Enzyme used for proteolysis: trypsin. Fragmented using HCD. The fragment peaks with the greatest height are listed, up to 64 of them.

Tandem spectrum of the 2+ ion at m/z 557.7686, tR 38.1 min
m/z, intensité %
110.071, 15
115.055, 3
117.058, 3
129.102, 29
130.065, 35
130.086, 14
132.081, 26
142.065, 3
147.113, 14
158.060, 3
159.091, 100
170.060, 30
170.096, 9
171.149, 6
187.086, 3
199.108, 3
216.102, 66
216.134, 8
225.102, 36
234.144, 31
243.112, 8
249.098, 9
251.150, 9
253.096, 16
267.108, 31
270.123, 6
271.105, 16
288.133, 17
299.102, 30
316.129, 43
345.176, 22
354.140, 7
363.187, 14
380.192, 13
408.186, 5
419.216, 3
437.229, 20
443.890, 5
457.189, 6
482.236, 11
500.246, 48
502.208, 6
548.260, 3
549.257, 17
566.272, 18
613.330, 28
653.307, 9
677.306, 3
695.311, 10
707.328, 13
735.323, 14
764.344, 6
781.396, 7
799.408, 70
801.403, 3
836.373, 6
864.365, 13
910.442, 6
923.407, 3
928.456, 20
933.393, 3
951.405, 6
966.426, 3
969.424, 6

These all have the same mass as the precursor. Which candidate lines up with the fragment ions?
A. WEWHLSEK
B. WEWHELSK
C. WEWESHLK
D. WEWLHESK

It's D: WEWLHESK. The b and y ion matches total 7 for A, 7 for B, 6 for C and 9 for D.

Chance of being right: 99%
Annotation: 159.091 Imm-W; 799.408 y6; 500.246 y4; 316.129 b2; 267.108 internal HE; 234.144 y2; 129.102 y1-H2O; 613.330 y5; 345.176 y3-H2O; 928.456 y7; 437.229 internal WLH; 566.272 internal EWLH; 549.257 p-NH3²⁺; 288.133 a2; 110.071 Imm-H; 363.187 y3; 147.113 y1; 130.086 y1-NH3; 380.192 internal LHE; 482.236 y4-H2O; 251.150 internal LH; 249.098 internal HE-H2O; 216.134 y2-H2O; 781.396 y6-H2O; 354.140 internal HES; 910.442 y7-H2O; 502.208 b3